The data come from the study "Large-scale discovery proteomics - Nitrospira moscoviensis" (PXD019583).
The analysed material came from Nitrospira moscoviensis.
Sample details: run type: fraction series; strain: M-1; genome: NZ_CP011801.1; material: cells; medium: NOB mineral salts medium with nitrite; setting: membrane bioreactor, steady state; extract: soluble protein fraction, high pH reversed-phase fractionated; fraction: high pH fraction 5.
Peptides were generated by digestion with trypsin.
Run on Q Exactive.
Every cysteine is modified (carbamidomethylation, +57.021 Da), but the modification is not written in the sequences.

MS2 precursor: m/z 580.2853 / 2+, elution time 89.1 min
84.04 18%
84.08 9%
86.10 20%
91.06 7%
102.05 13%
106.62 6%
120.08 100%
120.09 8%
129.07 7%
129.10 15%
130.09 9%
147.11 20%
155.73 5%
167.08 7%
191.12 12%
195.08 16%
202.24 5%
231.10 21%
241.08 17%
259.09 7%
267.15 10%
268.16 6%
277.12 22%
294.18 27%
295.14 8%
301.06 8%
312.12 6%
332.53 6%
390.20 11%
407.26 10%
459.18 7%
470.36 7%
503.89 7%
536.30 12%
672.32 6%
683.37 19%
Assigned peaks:
120.08 imm. F
294.18 y2
277.12 int FE
231.10 a2
147.11 y1
86.10 imm. L/I
683.37 y5
84.04 imm. E-18
241.08 b2-18
129.10 y1-18
102.05 a1
536.30 y4
390.20 int FEL
267.15 int FF-28
407.26 y3
84.08 imm. K-17
130.09 y1-17
295.14 int FF
259.09 b2
459.18 b4-18
312.12 b3-18
Interpretation: EEAFFELFK
ID confidence: 0.99
PTMs: none | Formula: C57H78N10O16 | Matched intensity: 77% | Cleavages seen: 6 of 8 | Source protein: Phosphate transport regulator (NITMOv2_0712, A0A0K2G864) | Residues: 8-16 | Neutral mass: 1158.556 Da | Order not shown by the fragments: A3-F4